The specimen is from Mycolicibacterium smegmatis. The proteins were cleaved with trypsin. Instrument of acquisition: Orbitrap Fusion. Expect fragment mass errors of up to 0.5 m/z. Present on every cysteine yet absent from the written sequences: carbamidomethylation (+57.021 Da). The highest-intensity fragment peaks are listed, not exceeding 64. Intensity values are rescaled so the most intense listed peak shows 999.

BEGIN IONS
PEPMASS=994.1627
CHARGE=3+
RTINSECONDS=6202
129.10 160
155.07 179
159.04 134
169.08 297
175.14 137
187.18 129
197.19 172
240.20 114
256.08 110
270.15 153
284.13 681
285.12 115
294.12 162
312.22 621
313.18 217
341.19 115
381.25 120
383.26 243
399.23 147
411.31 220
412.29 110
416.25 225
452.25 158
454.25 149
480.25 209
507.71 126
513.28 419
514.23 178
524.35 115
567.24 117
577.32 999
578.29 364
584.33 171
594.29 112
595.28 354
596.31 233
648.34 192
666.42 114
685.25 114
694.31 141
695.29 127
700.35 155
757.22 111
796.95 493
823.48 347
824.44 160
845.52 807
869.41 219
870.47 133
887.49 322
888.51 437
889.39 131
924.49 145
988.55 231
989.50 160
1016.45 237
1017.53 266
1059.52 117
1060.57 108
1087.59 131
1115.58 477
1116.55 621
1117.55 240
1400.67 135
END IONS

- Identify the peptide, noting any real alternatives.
  FMHPGDALFVPGEPVDVLATPAAAPWM[Oxidation]K
Match probability: 99%

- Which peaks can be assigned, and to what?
  129.10 [y1-H2O], 159.04 [immonium W], 294.12 [y2], 416.25 [b3], 480.25 [y3], 513.28 [b4], 514.23 [b4 isotope], 577.32 [y4], 578.29 [y4 isotope], 648.34 [y5], 685.25 [b6], 869.41 [b8], 887.49 [y8], 924.49 [y18-H2O++], 988.55 [y9], 989.50 [y9 isotope], 1016.45 [b9], 1059.52 [y10], 1115.58 [b10]

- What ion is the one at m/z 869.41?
  That's b8 at m/z 869.41, in other words the first 8 residues (FMHPGDAL), charge 1+.

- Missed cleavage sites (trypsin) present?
  Missed sites: 0.